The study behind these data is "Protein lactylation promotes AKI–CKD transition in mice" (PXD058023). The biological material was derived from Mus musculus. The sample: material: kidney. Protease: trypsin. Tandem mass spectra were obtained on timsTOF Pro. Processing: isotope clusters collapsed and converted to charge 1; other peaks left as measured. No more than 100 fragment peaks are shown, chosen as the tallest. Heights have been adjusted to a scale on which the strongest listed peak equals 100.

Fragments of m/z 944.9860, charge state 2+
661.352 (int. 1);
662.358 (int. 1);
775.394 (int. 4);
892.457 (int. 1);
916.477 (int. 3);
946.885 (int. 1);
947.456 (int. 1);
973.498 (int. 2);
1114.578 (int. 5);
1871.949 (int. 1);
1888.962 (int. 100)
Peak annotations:
661.352,b5
775.394,b6
892.457,y16-H2O++
916.477,y9
973.498,b8
1114.578,y11
1888.962,prec
Putative peptide: SPVYK[+86.0368]NPTPGSSELAQK, probability 35%; else anything else, probability 65%
Measured neutral mass: 1887.957 Da